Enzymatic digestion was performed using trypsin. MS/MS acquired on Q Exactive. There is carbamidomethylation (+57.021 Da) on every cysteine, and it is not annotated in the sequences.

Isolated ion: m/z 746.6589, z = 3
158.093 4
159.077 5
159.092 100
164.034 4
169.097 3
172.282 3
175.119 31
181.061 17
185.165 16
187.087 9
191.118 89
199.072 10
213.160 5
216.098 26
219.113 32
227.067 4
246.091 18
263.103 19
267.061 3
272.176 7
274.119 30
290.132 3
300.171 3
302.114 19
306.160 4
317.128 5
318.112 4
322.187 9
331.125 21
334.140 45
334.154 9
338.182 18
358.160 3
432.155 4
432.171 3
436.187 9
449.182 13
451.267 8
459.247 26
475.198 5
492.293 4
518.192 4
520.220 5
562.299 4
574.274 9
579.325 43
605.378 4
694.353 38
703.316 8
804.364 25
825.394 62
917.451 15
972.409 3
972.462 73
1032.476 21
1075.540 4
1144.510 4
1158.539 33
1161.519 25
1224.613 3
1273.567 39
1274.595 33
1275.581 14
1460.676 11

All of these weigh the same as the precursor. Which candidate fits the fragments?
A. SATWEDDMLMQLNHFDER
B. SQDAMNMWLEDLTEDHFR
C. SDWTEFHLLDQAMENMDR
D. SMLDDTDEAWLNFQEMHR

B. For the b and y ions, the match counts are 3 for A, 13 for B, 1 for C and 2 for D.

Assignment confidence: almost certain
Identified fragments:
- imm(W), 159.092
- y10, 1274.595
- y1, 175.119
- y3, 459.247
- b2, 216.098
- y6, 804.364
- y9, 1161.519
- b3, 331.125
- y8, 1032.476
- y7, 917.451
- y11, 1460.676
- b2-NH3, 199.072
- y4, 574.274
- y2, 322.187
- y5, 703.316
- internal AMN, 317.128
- y1-NH3, 158.093
- internal DAMN, 432.155
- internal DAM, 318.112
- internal NMW, 432.171
- internal LED, 358.160
Another precursor seems to contribute: AFDWFMDQLYR (2+), giving b2 219.113, b3 334.140, y2 338.182, y3 451.267, b4 520.220, y4 579.325, y5 694.353, y6 825.394, y7 972.462, y8 1158.539, y9 1273.567